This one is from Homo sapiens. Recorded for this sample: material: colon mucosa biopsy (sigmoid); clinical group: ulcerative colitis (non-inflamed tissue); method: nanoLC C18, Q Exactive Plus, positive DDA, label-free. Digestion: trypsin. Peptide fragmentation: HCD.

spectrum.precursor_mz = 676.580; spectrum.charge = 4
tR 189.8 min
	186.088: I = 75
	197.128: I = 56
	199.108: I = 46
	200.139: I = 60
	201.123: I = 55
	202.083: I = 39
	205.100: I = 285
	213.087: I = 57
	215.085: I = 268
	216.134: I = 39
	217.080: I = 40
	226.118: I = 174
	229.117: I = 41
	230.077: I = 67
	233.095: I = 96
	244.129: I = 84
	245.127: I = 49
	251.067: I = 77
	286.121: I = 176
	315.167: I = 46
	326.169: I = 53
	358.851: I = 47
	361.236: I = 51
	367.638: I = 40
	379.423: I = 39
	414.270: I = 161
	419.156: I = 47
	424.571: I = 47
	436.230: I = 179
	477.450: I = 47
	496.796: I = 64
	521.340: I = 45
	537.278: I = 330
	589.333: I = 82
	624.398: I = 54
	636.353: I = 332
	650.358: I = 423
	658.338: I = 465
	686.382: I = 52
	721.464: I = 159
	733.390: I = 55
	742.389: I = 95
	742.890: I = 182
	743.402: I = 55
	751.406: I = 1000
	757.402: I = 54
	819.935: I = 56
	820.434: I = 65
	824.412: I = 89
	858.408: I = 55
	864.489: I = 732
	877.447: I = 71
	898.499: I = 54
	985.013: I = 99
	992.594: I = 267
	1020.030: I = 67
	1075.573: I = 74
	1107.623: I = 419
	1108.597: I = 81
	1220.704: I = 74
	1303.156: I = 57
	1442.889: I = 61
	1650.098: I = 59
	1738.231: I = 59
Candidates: {"MTAMDNASKNASEMIDKLTLTFNR selected as M+1": 0.75, "MTAMDNASKN[+0.9840]ASEMIDKLTLTFNR": 0.10}
Deamidation and a 13C precursor both add about 1 Da.
Protein's organism: Homo sapiens
Explained peaks, taking the likeliest candidate:
- 751.406: y6
- 864.489: y7
- 650.358: y5
- 1107.623: y9
- 537.278: y4
- 205.100: a2
- 215.085: b2-H2O
- 992.594: y8
- 436.230: y3
- 286.121: b3-H2O
- 233.095: b2
- 244.129: DK internal
- 186.088: NA internal
- 1220.704: y10
- 1020.030: y18^2
- 230.077: DN internal
- 820.434: y14^2 iso1
- 496.796: y8^2
- 819.935: y14^2
- 733.390: y6-H2O
- 201.123: ID-CO internal
- 419.156: TAMD internal
- 229.117: ID internal
- 217.080: SE internal
- 202.083: DN-CO internal
- 216.134: SK internal